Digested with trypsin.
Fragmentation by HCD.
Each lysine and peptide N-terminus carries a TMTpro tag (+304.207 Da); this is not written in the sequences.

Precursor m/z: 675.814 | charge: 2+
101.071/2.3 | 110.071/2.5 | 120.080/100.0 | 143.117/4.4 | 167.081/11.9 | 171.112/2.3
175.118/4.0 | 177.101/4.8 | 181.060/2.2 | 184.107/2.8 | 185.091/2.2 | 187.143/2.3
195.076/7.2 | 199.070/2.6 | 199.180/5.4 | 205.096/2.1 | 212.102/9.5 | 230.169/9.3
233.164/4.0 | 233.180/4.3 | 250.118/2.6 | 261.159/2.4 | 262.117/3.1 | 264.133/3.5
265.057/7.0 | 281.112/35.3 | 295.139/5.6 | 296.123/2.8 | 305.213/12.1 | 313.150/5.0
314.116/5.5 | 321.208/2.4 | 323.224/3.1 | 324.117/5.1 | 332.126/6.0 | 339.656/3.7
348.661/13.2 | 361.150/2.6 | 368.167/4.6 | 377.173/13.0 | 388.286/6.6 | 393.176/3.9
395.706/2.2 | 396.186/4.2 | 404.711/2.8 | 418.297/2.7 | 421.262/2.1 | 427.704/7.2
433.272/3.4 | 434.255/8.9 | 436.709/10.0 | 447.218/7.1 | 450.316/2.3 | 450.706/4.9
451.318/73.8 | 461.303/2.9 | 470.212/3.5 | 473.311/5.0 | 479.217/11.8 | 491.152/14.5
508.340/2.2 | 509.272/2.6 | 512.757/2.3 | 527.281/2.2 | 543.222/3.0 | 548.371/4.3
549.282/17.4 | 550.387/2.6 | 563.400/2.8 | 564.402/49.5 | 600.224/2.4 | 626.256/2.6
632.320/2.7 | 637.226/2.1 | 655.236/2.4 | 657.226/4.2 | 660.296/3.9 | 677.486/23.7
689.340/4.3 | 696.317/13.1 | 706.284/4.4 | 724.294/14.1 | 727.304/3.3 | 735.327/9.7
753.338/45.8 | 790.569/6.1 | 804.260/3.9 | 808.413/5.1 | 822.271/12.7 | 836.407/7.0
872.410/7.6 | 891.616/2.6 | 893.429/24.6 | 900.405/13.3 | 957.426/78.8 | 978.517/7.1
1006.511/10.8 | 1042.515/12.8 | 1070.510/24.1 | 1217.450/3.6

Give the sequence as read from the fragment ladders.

Taking the precursor at m/z 675.814 with its charge of 2+, we get a neutral mass of 1349.613 Da.

b ladder as read from the N-terminus, with a proton (1.007) as the base:
b1 434.255: +433.248 = E with the terminal +304.21
b2 549.282: +115.027 = D
b3 696.317: +147.035 = M(+15.99)
b4 753.338: +57.021 = G
b5 900.405: +147.067 = F
b6 957.426: +57.021 = G
b7 1070.510: +113.084 = L/I
From the end of the b ladder to the whole peptide (MH+, less water): 262.10 = maybe D + F, or M + M; order not shown

So far the sequence reads EDM(ox)GFGL<gap 262.10>, with masses in place of the unread parts. Each L may be isoleucine.

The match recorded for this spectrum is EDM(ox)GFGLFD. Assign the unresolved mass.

FD weighs 262.095, for the gap of 262.10.
Its calculated mass is 1349.613 Da, and the precursor gives 1349.613.

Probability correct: 0.99
Peaks accounted for: 281.112 [y2], 434.255 [b1], 549.282 [b2], 696.317 [b3], 753.338 [b4], 900.405 [b5], 957.426 [b6], 1070.510 [b7], 632.320 [b3-CH4SO], 689.340 [b4-CH4SO], 735.327 [b4-H2O], 836.407 [b5-CH4SO], 893.429 [b6-CH4SO], 1006.511 [b7-CH4SO], 872.410 [a5], 1042.515 [a7], 262.117 [internal GFG], 120.080 [F immonium], 305.213 [intact tag]